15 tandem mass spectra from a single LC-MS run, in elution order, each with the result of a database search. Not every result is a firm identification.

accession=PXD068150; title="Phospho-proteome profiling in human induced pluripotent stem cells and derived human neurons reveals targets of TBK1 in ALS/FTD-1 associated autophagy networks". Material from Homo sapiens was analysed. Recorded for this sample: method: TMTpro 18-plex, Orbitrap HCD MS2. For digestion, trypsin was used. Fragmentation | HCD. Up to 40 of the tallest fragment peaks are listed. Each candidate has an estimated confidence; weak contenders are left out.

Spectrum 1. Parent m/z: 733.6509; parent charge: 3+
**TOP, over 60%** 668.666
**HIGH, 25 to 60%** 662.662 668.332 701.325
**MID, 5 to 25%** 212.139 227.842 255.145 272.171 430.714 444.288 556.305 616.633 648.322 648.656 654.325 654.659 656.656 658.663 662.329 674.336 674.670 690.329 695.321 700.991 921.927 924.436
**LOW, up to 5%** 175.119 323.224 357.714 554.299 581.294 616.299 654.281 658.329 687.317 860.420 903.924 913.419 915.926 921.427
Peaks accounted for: 175.119 [y1], 255.145 [y2-17], 272.171 [y2], 357.714 [b4-98^2+], 430.714 [y7^2+], 700.991 [precursor-98^3+], 860.420 [y7]
Assignment: (+304.21)-RPSS(+79.97)TSGS(+79.97)DSEESRPR
Match probability: 25%
Other candidates: (+304.21)-RPS(+79.97)STSGS(+79.97)DSEESRPR (15%); (+304.21)-RPSS(+79.97)TS(+79.97)GSDSEESRPR (10%); (+304.21)-RPS(+79.97)STS(+79.97)GSDSEESRPR (10%)

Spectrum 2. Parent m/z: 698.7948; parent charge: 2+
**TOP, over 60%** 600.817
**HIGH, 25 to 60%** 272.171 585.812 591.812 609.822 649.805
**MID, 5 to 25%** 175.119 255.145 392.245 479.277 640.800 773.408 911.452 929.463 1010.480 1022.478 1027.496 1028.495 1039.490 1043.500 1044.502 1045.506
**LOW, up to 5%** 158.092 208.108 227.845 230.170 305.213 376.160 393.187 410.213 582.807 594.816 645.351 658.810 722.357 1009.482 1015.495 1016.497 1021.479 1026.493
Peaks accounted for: 158.092 [y1-17], 175.119 [y1], 255.145 [y2-17], 272.171 [y2], 305.213 [cleaved tag], 392.245 [b1], 479.277 [b2], 645.351 [b4-98], 649.805 [precursor-98^2+], 773.408 [b6-98]
Assignment: (+304.21)-SSPS(+79.97)GASS(+79.97)PR
Match probability: 80%
Other candidates: (+304.21)-SS(+79.97)PSGASS(+79.97)PR (10%)

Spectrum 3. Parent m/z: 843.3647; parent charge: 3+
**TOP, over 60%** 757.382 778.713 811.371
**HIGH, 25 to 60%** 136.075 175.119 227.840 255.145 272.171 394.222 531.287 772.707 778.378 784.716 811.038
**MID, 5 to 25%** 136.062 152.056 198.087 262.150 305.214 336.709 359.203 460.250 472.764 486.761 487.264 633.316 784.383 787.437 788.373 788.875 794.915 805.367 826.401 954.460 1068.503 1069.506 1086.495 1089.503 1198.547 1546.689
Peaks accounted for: 136.075 [Y immonium], 175.119 [y1], 255.145 [y2-17], 272.171 [y2], 305.214 [cleaved tag], 336.709 [b4-98^2+], 359.203 [y3], 394.222 [b5-98^2+], 460.250 [y4], 486.761 [b7-98^2+], 487.264 [b7-98^2+ M+1], 531.287 [y5], 757.382 [y7], 787.437 [b5-98], 826.401 [y8-98], 954.460 [y9-98], 1068.503 [y10-98], 1069.506 [y10-98 M+1]
Assignment: (+304.21)-RAAS(+79.97)DGQYENQS(+79.97)PEATSPR
Match probability: 99%

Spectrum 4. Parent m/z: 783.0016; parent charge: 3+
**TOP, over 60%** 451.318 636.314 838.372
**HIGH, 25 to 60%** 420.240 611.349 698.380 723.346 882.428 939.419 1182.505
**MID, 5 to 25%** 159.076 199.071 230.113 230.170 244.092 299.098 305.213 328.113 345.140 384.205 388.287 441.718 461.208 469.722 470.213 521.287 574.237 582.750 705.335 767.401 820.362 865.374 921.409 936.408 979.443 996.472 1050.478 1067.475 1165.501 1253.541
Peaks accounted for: 230.113 [TQ internal], 244.092 [QD internal], 305.213 [cleaved tag], 345.140 [DTQ internal], 384.205 [y4-98^2+], 420.240 [b1], 441.718 [y5-98^2+], 451.318 [y1], 521.287 [b2], 574.237 [y7-18^2+], 611.349 [y2], 636.314 [b3], 698.380 [y3], 705.335 [b4-18], 723.346 [b4], 767.401 [y4-98], 820.362 [b5-18], 838.372 [b5], 865.374 [y4], 882.428 [y5-98], 921.409 [b6-18], 939.419 [b6], 996.472 [y6-98], 1067.475 [b7], 1182.505 [b8], 1253.541 [b9]
Assignment: (+304.21)-DTDSDTQDANDS(+79.97)SC(+57.02)K(+304.21)
Match probability: 95%

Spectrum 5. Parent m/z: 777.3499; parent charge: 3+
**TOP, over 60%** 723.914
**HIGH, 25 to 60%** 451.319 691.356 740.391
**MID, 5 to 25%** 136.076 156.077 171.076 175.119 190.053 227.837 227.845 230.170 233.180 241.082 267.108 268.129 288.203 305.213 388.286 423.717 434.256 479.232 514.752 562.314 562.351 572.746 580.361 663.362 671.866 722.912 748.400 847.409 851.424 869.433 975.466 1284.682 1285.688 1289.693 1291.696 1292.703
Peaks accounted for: 305.213 [cleaved tag], 434.256 [b1], 451.319 [y1], 562.314 [b2], 562.351 [y2-18], 580.361 [y2], 663.362 [a3], 691.356 [b3], 740.391 [y3], 847.409 [b5-98], 851.424 [y4-18], 869.433 [y4], 975.466 [b6-98]
Assignment: (+304.21)-EQESS(+79.97)QASTEEC(+57.02)EK(+304.21)
Match probability: 50%
Other candidates: (+304.21)-EQES(+79.97)SQASTEEC(+57.02)EK(+304.21) (35%); (+304.21)-EQESSQAS(+79.97)TEEC(+57.02)EK(+304.21) (10%)

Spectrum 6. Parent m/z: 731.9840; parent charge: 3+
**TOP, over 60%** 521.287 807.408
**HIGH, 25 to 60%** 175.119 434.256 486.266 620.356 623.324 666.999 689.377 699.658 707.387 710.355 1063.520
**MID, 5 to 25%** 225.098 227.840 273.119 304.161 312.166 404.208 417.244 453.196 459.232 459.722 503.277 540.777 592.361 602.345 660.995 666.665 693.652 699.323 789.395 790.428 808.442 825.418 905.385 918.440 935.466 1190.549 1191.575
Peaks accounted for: 175.119 [y1], 225.098 [SH internal], 304.161 [y2], 312.166 [y5-98^2+], 404.208 [y7-98^2+], 417.244 [y3], 434.256 [b1], 453.196 [y7^2+], 486.266 [y4-98], 503.277 [b2-18], 521.287 [b2], 592.361 [a3], 602.345 [b3-18], 620.356 [b3], 623.324 [y5-98], 689.377 [b4-18], 699.323 [precursor-98^3+], 699.658 [precursor-98^3+ M+1], 707.387 [b4], 710.355 [y6-98], 790.428 [b5-18], 807.408 [y7-98], 808.442 [b5], 905.385 [y7], 935.466 [y8-98], 1063.520 [b8-98], 1191.575 [b9-98]
Assignment: (+304.21)-ESVSTAS(+79.97)DQPSHS(+79.97)LER
Match probability: 95%

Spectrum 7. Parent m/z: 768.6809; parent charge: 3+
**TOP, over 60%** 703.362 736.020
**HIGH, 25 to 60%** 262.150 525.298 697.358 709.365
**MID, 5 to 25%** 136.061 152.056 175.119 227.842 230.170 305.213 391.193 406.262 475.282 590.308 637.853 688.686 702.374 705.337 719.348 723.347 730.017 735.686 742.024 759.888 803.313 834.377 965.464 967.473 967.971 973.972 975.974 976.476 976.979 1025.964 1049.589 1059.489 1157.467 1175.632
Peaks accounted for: 175.119 [y1], 262.150 [y2], 305.213 [cleaved tag], 391.193 [y3], 406.262 [b1], 475.282 [b2-98], 525.298 [y6^2+], 590.308 [b3-98], 637.853 [y9-98^2+], 697.358 [S(+79.97)PK(+304.21) internal], 702.374 [y10-98^2+], 705.337 [b4-98], 736.020 [precursor-98^3+], 759.888 [y11-98^2+], 803.313 [b4], 834.377 [b5-98], 1049.589 [y6], 1157.467 [b8-98], 1175.632 [y8-98]
Assignment: (+304.21)-TS(+79.97)DDEVGS(+79.97)PK(+304.21)EESR
Match probability: 98%

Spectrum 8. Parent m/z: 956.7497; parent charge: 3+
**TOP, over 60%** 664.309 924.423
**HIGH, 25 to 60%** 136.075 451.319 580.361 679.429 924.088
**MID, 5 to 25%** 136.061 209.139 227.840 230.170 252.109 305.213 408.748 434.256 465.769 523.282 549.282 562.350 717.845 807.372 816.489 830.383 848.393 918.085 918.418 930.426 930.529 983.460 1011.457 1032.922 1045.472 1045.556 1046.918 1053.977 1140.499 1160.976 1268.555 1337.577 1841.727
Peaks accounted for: 136.075 [Y immonium], 252.109 [GGH internal], 305.213 [cleaved tag], 408.748 [y4^2+], 434.256 [b1], 451.319 [y1], 465.769 [y6^2+], 523.282 [y7^2+], 549.282 [b2], 562.350 [y2-18], 580.361 [y2], 664.309 [b3], 679.429 [y3], 816.489 [y4], 830.383 [b5-18], 848.393 [b5], 924.088 [precursor-98^3+], 924.423 [precursor-98^3+ M+1], 930.529 [y6], 983.460 [a6], 1011.457 [b6], 1045.556 [y7], 1053.977 [y17-98^2+], 1140.499 [b7], 1268.555 [b8], 1337.577 [b9-98]
Assignment: (+304.21)-EDDPSYEQS(+79.97)SGEDDGGHVEK(+304.21)
Match probability: 60%
Other candidates: (+304.21)-EDDPSYEQSS(+79.97)GEDDGGHVEK(+304.21) (35%)

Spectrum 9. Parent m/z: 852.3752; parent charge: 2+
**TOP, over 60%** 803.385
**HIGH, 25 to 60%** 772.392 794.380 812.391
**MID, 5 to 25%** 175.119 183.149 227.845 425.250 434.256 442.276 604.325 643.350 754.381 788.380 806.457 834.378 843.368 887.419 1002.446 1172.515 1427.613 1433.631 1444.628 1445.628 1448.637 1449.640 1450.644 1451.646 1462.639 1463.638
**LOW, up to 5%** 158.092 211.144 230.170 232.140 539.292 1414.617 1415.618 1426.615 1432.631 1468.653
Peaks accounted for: 158.092 [y1-17], 175.119 [y1], 183.149 [PL-28 internal], 211.144 [PL internal], 232.140 [y2], 425.250 [y4-17], 434.256 [b1], 442.276 [y4], 539.292 [y5-17], 604.325 [b3-98], 643.350 [y6], 754.381 [y7-18], 772.392 [y7], 803.385 [precursor-98^2+], 834.378 [b5-98], 843.368 [precursor-18^2+], 887.419 [y8], 1002.446 [y9], 1172.515 [y11-98]
Assignment: (+304.21)-EST(+79.97)DDESNPLGR
Match probability: 50%
Other candidates: (+304.21)-ES(+79.97)TDDESNPLGR (50%)

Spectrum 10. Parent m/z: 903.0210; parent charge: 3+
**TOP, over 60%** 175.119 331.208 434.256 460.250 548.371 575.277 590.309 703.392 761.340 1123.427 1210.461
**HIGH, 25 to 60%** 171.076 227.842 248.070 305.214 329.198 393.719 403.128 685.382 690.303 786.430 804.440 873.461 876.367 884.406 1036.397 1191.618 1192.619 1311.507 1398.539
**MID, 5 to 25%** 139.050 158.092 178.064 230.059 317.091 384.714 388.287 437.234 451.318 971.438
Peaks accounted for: 158.092 [y1-17], 175.119 [y1], 230.059 [SC(+57.02)-18 internal], 248.070 [SC(+57.02) internal], 305.214 [cleaved tag], 331.208 [y3], 434.256 [b1], 460.250 [y4], 575.277 [y5], 590.309 [b3-98], 690.303 [y6], 703.392 [b4-98], 761.340 [y7], 804.440 [b5-98], 876.367 [y8], 884.406 [b5-18], 971.438 [b6-18], 1036.397 [y9], 1123.427 [y10], 1210.461 [y11], 1311.507 [y12], 1398.539 [y13]
Assignment: (+304.21)-ESS(+79.97)ITSC(+57.02)C(+57.02)STSSC(+57.02)DADDEGVR
Match probability: 70%
Other candidates: (+304.21)-ES(+79.97)SITSC(+57.02)C(+57.02)STSSC(+57.02)DADDEGVR (30%)

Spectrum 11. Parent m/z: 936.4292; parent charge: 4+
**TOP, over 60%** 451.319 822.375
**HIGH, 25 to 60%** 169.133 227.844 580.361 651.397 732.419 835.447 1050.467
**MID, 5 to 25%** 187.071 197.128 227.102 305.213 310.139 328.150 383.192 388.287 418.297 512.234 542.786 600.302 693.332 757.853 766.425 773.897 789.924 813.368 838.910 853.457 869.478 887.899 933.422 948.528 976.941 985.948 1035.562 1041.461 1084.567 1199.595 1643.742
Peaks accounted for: 169.133 [PV-28 internal], 187.071 [GE internal], 197.128 [PV internal], 227.102 [EP internal], 305.213 [cleaved tag], 310.139 [PET-18 internal], 328.150 [PET internal], 383.192 [EPVG internal], 418.297 [b1], 451.319 [y1], 512.234 [PVGEE internal], 542.786 [b7^2+], 580.361 [y2], 651.397 [y3], 732.419 [b4], 766.425 [y4], 773.897 [y12-98^2+], 813.368 [b12-17^2+], 835.447 [y5-98], 869.478 [b5], 933.422 [y5], 948.528 [y6-98], 976.941 [b15-17^2+], 1035.562 [y7-98], 1041.461 [b16-17^2+], 1084.567 [b7]
Assignment: (+304.21)-LQGEHSQNGEEEPETEPVGEESIS(+79.97)DAEK(+304.21)
Match probability: 80%
Other candidates: (+304.21)-LQGEHSQNGEEEPETEPVGEES(+79.97)ISDAEK(+304.21) (5%)

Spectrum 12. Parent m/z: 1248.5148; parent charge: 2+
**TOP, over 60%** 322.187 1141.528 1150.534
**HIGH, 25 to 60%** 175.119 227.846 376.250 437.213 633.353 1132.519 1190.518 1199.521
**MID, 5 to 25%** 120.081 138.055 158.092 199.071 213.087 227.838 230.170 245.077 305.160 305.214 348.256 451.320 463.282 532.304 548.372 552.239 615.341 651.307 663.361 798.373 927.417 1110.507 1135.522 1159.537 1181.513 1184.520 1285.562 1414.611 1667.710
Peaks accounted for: 120.081 [F immonium], 158.092 [y1-17], 175.119 [y1], 305.160 [y2-17], 305.214 [cleaved tag], 322.187 [y2], 348.256 [a1], 376.250 [b1], 437.213 [y3], 463.282 [b2], 532.304 [b3-18], 552.239 [y4], 633.353 [b4-98], 651.307 [y5], 798.373 [y6], 927.417 [y7], 1184.520 [y9], 1199.521 [precursor-98^2+], 1285.562 [y10], 1414.611 [y11], 1667.710 [y14-98]
Assignment: (+304.21)-ASST(+79.97)PSS(+79.97)ETQEEFVDDFR
Match probability: 30%
Other candidates: (+304.21)-ASS(+79.97)TPSS(+79.97)ETQEEFVDDFR (30%); (+304.21)-ASS(+79.97)TPS(+79.97)SETQEEFVDDFR (20%); (+304.21)-ASST(+79.97)PS(+79.97)SETQEEFVDDFR (20%)

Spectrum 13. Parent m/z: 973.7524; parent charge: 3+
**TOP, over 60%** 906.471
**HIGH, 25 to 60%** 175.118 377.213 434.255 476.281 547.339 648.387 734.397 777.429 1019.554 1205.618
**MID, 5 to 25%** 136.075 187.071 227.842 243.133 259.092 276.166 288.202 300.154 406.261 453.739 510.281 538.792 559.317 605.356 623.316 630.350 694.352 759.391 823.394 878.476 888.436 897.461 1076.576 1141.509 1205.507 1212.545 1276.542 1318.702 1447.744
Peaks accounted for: 175.118 [y1], 187.071 [GE internal], 243.133 [EL internal], 259.092 [EE internal], 276.166 [y2], 300.154 [ELG internal], 377.213 [y3], 406.261 [a1], 434.255 [b1], 476.281 [y4], 547.339 [b2], 559.317 [y5-64], 623.316 [y5], 648.387 [b3], 694.352 [y6], 777.429 [b4], 823.394 [y7], 878.476 [a5], 888.436 [y8-64], 906.471 [b5], 1019.554 [b6], 1076.576 [b7], 1205.618 [b8], 1318.702 [b9], 1447.744 [b10]
Assignment: (+304.21)-ELTEELGELEAS(+79.97)S(+79.97)DEEAM(+15.99)VTTR
Match probability: 99%

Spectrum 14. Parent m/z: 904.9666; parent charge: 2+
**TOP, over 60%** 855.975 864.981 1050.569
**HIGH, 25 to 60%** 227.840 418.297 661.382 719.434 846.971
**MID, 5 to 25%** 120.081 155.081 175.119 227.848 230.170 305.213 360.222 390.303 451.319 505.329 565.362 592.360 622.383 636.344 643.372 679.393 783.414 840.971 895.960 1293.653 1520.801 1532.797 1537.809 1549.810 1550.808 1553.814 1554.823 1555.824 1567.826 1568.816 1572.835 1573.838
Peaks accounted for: 120.081 [F immonium], 155.081 [PG internal], 175.119 [y1], 305.213 [cleaved tag], 390.303 [a1], 418.297 [b1], 505.329 [b2], 592.360 [b3], 636.344 [y6], 661.382 [b4-98], 783.414 [y7], 855.975 [precursor-98^2+], 895.960 [precursor-18^2+], 1050.569 [y10], 1293.653 [y13-98]
Assignment: (+304.21)-LSSS(+79.97)PGLFGAFSVR
Match probability: 99%

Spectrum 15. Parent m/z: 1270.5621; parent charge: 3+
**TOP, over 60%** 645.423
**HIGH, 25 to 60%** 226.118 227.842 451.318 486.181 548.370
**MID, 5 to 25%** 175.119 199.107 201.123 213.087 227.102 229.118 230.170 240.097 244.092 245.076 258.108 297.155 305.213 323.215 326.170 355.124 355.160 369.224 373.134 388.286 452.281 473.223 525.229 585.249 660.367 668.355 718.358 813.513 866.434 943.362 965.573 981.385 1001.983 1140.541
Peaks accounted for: 297.155 [PQA internal], 305.213 [cleaved tag], 323.215 [y3^2+], 355.124 [EQD-18 internal], 355.160 [EPQ internal], 373.134 [EQD internal], 451.318 [y1], 486.181 [b4], 548.370 [y2], 585.249 [b5], 645.423 [y3], 718.358 [y10^2+], 813.513 [y5], 866.434 [y13^2+], 943.362 [b8]
Assignment: (+42.01)-AEQDVENDLLDYDEEEEPQAPQEST(+79.97)PAPPK(+304.21)
Match probability: 60%
Other candidates: (+42.01)-AEQDVENDLLDYDEEEEPQAPQES(+79.97)TPAPPK(+304.21) (30%)